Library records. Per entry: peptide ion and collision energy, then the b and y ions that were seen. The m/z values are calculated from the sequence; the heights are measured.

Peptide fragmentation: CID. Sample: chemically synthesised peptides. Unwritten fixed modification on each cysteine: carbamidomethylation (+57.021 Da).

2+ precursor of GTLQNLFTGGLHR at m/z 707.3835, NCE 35
ion at 272.160, 2.0 b3
ion at 312.178, 14.0 y2
ion at 400.219, 4.0 b4
ion at 425.262, 7.0 y3
ion at 450.756, 2.0 y8++
ion at 482.283, 15.0 y4
ion at 507.778, 2.0 y9++
ion at 514.262, 4.0 b5
ion at 539.305, 44.0 y5
ion at 571.807, 18.0 y10++
ion at 620.328, 4.0 b12++
ion at 627.346, 24.0 b6
ion at 628.349, 43.0 y11++
ion at 640.353, 100.0 y6
ion at 678.873, 4.0 y12++
ion at 774.414, 5.0 b7
ion at 787.421, 98.0 y7
ion at 875.462, 3.0 b8
ion at 900.505, 29.0 y8
ion at 932.484, 2.0 b9
ion at 989.505, 2.0 b10
ion at 1014.548, 48.0 y9
ion at 1102.589, 4.0 b11
ion at 1142.607, 9.0 y10
ion at 1239.648, 19.0 b12

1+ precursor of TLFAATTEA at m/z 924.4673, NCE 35
ion at 320.145, 2.9 y3
ion at 421.193, 4.4 y4
ion at 492.230, 5.9 y5
ion at 504.282, 11.8 b5
ion at 563.267, 5.9 y6
ion at 605.329, 20.6 b6
ion at 706.377, 26.5 b7
ion at 710.336, 8.8 y7
ion at 835.420, 100.0 b8

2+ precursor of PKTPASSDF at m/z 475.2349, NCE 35
ion at 166.086, 12.0 y1
ion at 226.155, 20.0 b2
ion at 281.113, 12.0 y2
ion at 291.666, 2.0 b6++
ion at 327.203, 11.0 b3
ion at 335.182, 1.0 b7++
ion at 368.145, 4.0 y3
ion at 392.695, 100.0 b8++
ion at 426.709, 2.0 y8++
ion at 455.177, 5.0 y4
ion at 495.293, 6.0 b5
ion at 526.214, 2.0 y5
ion at 582.325, 8.0 b6
ion at 623.267, 18.0 y6
ion at 669.357, 7.0 b7
ion at 724.315, 19.0 y7
ion at 784.384, 15.0 b8
ion at 852.410, 4.0 y8

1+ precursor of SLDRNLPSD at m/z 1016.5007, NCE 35
ion at 318.130, 3.0 y3
ion at 431.214, 2.0 y4
ion at 472.251, 16.0 b4
ion at 586.294, 24.0 b5
ion at 699.378, 24.0 b6
ion at 701.358, 100.0 y6
ion at 796.431, 2.0 b7
ion at 816.385, 6.0 y7
ion at 883.463, 21.0 b8
ion at 929.469, 2.0 y8